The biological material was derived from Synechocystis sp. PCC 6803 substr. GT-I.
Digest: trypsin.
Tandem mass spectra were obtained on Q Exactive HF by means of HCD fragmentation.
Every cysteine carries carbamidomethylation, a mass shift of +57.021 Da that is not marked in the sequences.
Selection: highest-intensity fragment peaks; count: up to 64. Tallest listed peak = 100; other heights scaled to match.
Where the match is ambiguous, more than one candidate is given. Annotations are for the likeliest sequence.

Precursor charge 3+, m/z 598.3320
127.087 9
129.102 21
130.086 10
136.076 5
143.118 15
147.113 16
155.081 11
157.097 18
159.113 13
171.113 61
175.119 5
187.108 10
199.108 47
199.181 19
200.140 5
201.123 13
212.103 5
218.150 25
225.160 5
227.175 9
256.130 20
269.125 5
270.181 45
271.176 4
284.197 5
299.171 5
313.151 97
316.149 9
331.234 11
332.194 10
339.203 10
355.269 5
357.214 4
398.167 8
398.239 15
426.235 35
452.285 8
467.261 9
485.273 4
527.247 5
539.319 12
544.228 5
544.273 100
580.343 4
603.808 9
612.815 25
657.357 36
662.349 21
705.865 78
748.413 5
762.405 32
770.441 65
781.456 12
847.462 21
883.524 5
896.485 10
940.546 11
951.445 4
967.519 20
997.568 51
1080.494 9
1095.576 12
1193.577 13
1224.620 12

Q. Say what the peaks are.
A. 147.113 y1 +K, 218.150 y2 +A, 331.234 y3 +I, 781.456 y7, 896.485 y8 +D, 967.519 y9 +A, 1095.576 y10 +Q, 1224.620 y11 +E, 612.815 y11++, 662.349 y12++ +V, 705.865 y13++ +S, 762.405 y14++ +I, 847.462 y16++ +GL, 157.097 b2 +VG, 270.181 b3 +L, 130.086 y1-NH3, 200.140 y2-H2O, 201.123 y2-NH3, 603.808 y11-H2O++, 452.285 b5-H2O, 129.102 a2, 284.197 int GLI, 316.149 int SVE

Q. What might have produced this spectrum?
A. VGLISVEQADHALEIAK - high, 99%

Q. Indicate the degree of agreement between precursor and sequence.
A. +0.6 ppm, based on a calculated m/z of 598.3316.

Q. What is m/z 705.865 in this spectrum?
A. m/z 705.865: y13++, the last 13 residues (SVEQADHALEIAK), charge 2+.

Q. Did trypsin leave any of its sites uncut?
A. Count: 0.

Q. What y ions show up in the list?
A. y1, y2, y3, y7, y8, y9, y10, y11, y12, y13, y14 and y16.